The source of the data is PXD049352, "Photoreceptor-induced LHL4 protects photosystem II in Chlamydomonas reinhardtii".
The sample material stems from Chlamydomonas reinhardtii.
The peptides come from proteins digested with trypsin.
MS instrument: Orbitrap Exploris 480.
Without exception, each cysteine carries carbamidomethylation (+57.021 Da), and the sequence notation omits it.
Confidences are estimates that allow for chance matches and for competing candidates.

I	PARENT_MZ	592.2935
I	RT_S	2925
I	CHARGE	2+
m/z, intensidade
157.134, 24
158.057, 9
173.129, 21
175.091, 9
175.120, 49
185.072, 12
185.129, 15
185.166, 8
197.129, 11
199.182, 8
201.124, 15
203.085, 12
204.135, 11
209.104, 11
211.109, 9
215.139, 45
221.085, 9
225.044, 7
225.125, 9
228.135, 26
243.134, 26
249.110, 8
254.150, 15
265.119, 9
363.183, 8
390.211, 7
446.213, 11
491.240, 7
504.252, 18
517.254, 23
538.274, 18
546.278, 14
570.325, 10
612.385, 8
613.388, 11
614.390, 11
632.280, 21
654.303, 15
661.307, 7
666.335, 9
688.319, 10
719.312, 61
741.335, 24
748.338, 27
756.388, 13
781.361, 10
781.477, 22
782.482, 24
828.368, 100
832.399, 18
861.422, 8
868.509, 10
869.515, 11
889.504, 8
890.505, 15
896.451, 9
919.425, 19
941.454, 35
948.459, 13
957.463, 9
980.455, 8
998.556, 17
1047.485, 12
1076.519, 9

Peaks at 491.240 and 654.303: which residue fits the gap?
Gap: 163.063 | Match: tyrosine (Y) | Residue mass: 163.063

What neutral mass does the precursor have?
First m/z − 1.00728, then × 2: 1182.572 Da.

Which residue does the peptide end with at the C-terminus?
Arginine (R).

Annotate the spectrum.
175.12 = y1 +R; 363.18 = y3 +GM; 491.24 = y4 +Q; 654.30 = y5 +Y; 741.34 = y6 +S; 828.37 = y7 +S; 941.45 = y8 +I; 243.13 = b2 +EL; 225.13 = b2-H2O; 215.14 = a2

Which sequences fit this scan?
ELISSYQGMR
Chance of being right: 99%

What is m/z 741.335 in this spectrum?
The peak at m/z 741.335 is y6: the last 6 residues (SYQGMR), charge 1+.

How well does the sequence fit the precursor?
The calculated m/z equals 592.2924; accordingly, the error equals +1.8 ppm.

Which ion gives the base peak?
The peak at m/z 828.368 is assigned to y7, which represents the last 7 residues (SSYQGMR), charge 1+.

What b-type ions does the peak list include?
b2.